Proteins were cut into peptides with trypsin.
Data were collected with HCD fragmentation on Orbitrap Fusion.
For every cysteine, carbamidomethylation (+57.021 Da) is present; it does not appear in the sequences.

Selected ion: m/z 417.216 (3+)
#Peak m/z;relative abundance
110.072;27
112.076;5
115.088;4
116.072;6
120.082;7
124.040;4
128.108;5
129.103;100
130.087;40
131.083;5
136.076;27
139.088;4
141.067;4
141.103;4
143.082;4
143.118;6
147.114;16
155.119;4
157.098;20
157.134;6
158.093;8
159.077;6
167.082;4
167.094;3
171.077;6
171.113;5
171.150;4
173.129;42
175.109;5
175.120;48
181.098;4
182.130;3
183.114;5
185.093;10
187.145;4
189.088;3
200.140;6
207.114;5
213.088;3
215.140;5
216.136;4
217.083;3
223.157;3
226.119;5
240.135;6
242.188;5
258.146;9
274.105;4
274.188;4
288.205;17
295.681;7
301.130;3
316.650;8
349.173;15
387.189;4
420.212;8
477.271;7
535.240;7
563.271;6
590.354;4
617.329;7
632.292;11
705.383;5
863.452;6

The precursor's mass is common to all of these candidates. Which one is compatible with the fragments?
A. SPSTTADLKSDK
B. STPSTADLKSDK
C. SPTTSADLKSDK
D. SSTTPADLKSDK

Option C. b and y ions matched in the spectrum: 7 for A, 7 for B, 9 for C and 6 for D.

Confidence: 99%
Assignments: 129.103 y1-H2O, 130.087 y1-NH3, 147.114 y1, 157.098 a2, 167.082 b2-H2O, 185.093 b2, 258.146 a3, 274.105 internal-SAD, 295.681 y5 2+, 349.173 y3, 387.189 b4, 477.271 y4, 590.354 y5, 705.383 y6, 863.452 y8